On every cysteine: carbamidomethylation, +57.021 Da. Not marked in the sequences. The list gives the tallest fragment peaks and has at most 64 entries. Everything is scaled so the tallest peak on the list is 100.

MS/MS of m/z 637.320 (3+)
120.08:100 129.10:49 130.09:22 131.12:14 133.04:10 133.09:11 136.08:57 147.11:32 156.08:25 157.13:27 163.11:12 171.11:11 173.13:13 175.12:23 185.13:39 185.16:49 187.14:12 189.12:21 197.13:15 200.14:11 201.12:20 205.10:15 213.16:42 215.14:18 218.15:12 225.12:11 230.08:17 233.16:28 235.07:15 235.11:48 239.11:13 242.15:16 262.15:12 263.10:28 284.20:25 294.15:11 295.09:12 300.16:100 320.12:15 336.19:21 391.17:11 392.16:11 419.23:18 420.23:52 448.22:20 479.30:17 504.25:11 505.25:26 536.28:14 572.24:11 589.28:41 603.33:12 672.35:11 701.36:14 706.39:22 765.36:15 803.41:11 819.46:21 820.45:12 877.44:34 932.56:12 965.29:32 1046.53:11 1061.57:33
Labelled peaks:
y1	175.12
y2	262.15
y6	765.36
b4	504.25
b5	603.33
b9	1046.53
y6-CH4SO	701.36
b6-H2O	672.35
Shortlist:
* (+42.01)-HPNIVSLQDVLM(+15.99)QDSR (prob. 35%)

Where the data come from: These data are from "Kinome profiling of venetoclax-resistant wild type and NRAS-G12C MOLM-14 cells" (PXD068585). The sample was prepared from Homo sapiens. The study asks how acute myeloid leukemia cells become resistant to venetoclax and gilteritinib, with RAS pathway stimulation as the suspected cause. Kinome profiling by multiplexed kinase inhibitor bead enrichment compared MOLM-14 cells with wild type or G12C-mutant NRAS, either treatment-naive or venetoclax resistant. Sample details: strain: MOLM-14; material: cells; genotype: NRAS G12C; extract: multiplexed kinase inhibitor bead enrichment. The protein sample was treated with trypsin for digestion. Instrument: Q Exactive HF, HCD.